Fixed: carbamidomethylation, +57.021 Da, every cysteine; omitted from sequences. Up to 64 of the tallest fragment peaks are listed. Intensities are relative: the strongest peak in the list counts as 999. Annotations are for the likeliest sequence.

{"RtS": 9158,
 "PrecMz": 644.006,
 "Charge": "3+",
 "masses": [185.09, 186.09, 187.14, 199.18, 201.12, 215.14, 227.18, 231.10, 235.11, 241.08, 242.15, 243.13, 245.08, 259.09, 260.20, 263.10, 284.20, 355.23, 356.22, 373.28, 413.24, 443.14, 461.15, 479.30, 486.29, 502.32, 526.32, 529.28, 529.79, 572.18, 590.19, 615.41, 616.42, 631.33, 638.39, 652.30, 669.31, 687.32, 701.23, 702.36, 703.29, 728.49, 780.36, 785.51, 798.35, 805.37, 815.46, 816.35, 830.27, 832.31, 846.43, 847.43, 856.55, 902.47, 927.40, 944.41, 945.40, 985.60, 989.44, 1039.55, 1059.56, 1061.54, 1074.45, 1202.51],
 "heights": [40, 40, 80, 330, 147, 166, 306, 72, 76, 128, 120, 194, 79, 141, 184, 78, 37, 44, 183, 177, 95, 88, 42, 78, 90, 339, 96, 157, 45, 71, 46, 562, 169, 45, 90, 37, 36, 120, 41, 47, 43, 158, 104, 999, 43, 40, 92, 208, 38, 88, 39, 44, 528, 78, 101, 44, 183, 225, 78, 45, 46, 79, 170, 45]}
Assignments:
  260.20 y_2 +LK
  373.28 y_3 +L
  187.14 y_3²⁺
  502.32 y_4 +E
  615.41 y_5 +L
  728.49 y_6 +L
  785.51 y_7 +G
  856.55 y_8 +A
  985.60 y_9 +E
  227.18 b_2 +LL
  356.22 b_3 +Q[+0.9840]
  687.32 b_6 +TDD
  816.35 b_7 +E
  945.40 b_8 +E
  1074.45 b_9 +E
  1202.51 b_11 +AG
  669.31 b_6-H2O
  798.35 b_7-H2O
  927.40 b_8-H2O
  199.18 a_2
  215.14 internal LQ[+0.9840]-CO
  231.10 internal Q[+0.9840]T
  241.08 internal EE-H2O
  242.15 internal AGL
  243.13 internal LQ[+0.9840]
  245.08 internal DE
  259.09 internal EE
  284.20 internal GLL
  355.23 internal AGLL
  413.24 internal GLLE
  461.15 internal Q[+0.9840]TDD
Call: LLQ[+0.9840]TDDEEEAGLLELLK
P(correct): 0.99
Also possible: none in contention
Chemical formula: C84H140N18O33
Share of listed intensity explained: 72%
Cleavages seen: 12 of 16
Source protein: Exportin-2 (CSE1L, P55060)
Taxon: Homo sapiens
Measured neutral mass: 1928.996 Da

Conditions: Organism(s): Homo sapiens. Sample conditions: run type: fraction series; material: cell lysate tryptic digest; method: 2D SCX-RP UHPLC-MS/MS, long gradients; fraction: SCX 10 mM salt step. Digested with trypsin. Peptides were fragmented with HCD.